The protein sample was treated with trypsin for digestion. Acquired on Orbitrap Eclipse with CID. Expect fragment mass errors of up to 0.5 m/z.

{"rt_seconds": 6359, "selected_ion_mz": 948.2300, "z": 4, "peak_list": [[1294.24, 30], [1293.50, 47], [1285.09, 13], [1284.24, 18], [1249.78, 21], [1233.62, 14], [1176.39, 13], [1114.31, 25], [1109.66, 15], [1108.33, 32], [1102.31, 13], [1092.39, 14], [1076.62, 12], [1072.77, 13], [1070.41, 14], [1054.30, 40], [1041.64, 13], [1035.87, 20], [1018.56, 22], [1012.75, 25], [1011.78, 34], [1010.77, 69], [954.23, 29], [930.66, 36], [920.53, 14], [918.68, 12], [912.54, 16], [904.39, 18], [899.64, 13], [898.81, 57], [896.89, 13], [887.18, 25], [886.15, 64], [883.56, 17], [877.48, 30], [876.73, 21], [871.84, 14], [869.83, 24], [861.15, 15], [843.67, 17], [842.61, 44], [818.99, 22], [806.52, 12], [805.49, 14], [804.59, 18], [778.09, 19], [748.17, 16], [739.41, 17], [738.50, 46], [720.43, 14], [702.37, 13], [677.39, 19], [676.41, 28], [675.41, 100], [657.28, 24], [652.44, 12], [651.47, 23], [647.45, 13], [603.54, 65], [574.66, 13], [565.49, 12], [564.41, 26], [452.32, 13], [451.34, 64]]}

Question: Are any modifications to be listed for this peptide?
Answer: Yes, this peptide has a TMTpro tag on the N-terminus, oxidation on M6 and a TMTpro tag on K29.

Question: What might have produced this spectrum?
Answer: {"[TMTpro]-EQLPPM[Oxidation]SEDFLLDALSEDFSGPQNASSLK[TMTpro]": "high, 99%"}

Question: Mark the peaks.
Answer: b3 at 675.41, b15++ at 1010.77, y9++ at 603.54, y14++ at 886.15, y1 at 451.34, b20++ at 1293.50, y4 at 738.50, y13++ at 842.61, b16++ at 1054.30, b14++ at 954.23, b3 iso1 at 676.41, y2 at 564.41, y3 at 651.47, b19++ at 1249.78, y17++ at 1035.87, y12++ at 778.09, b20-H2O++ at 1284.24, y4 iso1 at 739.41, b17-H2O++ at 1109.66, y4-H2O or y11++ at 720.43, y18++ at 1092.39, y1 iso1 at 452.32, a3 at 647.45, y2 iso1 at 565.49, y3 iso1 at 652.44

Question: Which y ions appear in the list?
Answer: y1, y2, y3, y4, y9, y12, y13, y14, y17 and y18.

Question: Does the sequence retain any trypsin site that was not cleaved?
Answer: Zero.

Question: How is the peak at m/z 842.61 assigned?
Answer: Peak at m/z 842.61, assigned y13++: the last 13 residues (EDFSGPQNASSLK), charge 2+.